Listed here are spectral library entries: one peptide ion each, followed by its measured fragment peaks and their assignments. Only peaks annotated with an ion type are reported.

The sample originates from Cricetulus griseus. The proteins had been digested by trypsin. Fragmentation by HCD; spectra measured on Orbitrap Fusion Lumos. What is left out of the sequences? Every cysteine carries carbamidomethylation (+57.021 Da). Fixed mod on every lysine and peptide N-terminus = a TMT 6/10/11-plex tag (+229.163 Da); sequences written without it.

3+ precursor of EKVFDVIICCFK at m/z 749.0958
120.081 Th, 9 (imm. F)
133.043 Th, 3 (imm. C(cam))
230.171 Th, 47 (cleaved tag)
331.219 Th, 2 (a1)
358.740 Th, 2 (b2^2+)
359.214 Th, 2 (b1)
376.277 Th, 21 (y1)
408.274 Th, 3 (b3^2+)
481.808 Th, 3 (b4^2+)
523.345 Th, 12 (y2)
539.322 Th, 100 (b5^2+)
588.856 Th, 34 (b6^2+)
645.398 Th, 18 (b7^2+)
683.376 Th, 15 (y3)
701.940 Th, 3 (b8^2+)
716.473 Th, 2 (b2)
815.541 Th, 2 (b3)
843.406 Th, 28 (y4)
956.490 Th, 19 (y5)
1069.574 Th, 6 (y6)
1077.635 Th, 19 (b5)
1168.643 Th, 4 (y7)
1176.703 Th, 8 (b6)
1289.787 Th, 4 (b7)
1430.738 Th, 2 (y9)
Match probability: 99%

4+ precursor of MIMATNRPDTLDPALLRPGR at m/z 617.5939
141.102 Th, 4 (internal PA-CO)
169.097 Th, 6 (internal PA)
175.119 Th, 6 (y1)
230.171 Th, 24 (cleaved tag)
282.182 Th, 3 (internal PAL)
312.167 Th, 4 (y3-NH3)
329.194 Th, 12 (y3)
333.217 Th, 3 (a1)
361.212 Th, 9 (b1)
431.767 Th, 5 (y8-NH3^2+)
440.280 Th, 100 (y8^2+)
468.268 Th, 4 (y4-NH3)
474.295 Th, 9 (b2)
524.287 Th, 5 (b7^2+)
542.247 Th, 3 (internal PDTLD)
551.368 Th, 3 (internal PALLR)
581.353 Th, 7 (y5-NH3)
604.860 Th, 4 (y11^2+)
605.336 Th, 9 (b3)
630.327 Th, 16 (b9^2+)
676.373 Th, 7 (b4)
680.851 Th, 5 (b10^2+)
694.437 Th, 9 (y6-NH3)
710.900 Th, 5 (y13^2+)
737.394 Th, 3 (b11^2+)
765.474 Th, 9 (y7-NH3)
777.422 Th, 3 (b5)
794.906 Th, 46 (b12^2+)
862.528 Th, 6 (y8-NH3)
878.952 Th, 4 (b14^2+)
879.554 Th, 6 (y8)
1030.540 Th, 3 (b7-NH3)
Match probability: 99%